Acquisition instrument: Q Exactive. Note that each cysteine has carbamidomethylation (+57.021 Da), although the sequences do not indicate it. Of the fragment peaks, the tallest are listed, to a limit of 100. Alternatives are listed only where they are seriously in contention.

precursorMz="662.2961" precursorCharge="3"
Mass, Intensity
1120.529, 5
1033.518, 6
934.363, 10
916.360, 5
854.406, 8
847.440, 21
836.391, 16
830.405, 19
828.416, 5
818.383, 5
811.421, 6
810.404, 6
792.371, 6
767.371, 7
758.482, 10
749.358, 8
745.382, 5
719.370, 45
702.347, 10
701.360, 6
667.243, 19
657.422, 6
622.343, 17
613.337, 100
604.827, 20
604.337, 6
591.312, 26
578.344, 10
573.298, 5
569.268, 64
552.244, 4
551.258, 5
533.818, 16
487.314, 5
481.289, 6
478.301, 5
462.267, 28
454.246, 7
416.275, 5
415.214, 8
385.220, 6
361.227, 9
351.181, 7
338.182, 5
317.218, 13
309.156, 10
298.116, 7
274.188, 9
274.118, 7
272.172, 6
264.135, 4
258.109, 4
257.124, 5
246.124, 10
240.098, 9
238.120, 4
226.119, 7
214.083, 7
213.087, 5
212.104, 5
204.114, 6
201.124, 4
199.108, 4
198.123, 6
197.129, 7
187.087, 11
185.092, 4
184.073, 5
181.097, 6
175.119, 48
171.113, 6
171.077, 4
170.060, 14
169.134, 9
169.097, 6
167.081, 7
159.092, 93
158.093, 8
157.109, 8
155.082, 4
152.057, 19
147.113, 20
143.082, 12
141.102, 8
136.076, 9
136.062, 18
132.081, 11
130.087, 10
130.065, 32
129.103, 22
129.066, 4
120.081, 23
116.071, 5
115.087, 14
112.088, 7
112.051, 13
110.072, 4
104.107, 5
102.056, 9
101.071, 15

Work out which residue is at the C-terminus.
Arginine, written R.

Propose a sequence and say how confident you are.
- RVES(+79.97)DPTSWQQETSVR (confidence 99%)

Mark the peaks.
159.092: immonium W
569.268: b(5)-H3PO4
175.119: y(1)
719.370: y(6)
462.267: y(4)
591.312: y(5)
120.081: b(2)-NH3++
830.405: y(7)-NH3
667.243: b(5)
101.071: immonium Q
702.347: y(6)-NH3
246.124: internal SW-CO
934.363: b(8)-H2O
102.056: immonium E
274.188: y(2)
240.098: internal QE-H2O
415.214: y(7)-H2O++
158.093: y(1)-NH3
854.406: b(8)-H3PO4
157.109: y(1)-H2O
112.088: immonium R-NH3
454.246: b(4)-H3PO4
767.371: b(7)-H3PO4
274.118: internal SW
351.181: y(6)-H2O++
385.220: b(3)
701.360: y(6)-H2O
181.097: internal PT-H2O
1033.518: y(8)
171.113: internal PT-CO
1120.529: y(9)
213.087: internal DP
573.298: y(5)-H2O
257.124: internal QQ
185.092: internal DP-CO
199.108: internal PT
258.109: internal QE

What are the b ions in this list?
b3 and b5.

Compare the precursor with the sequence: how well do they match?
Using the theoretical m/z of 662.2969, one obtains an error of -1.1 ppm.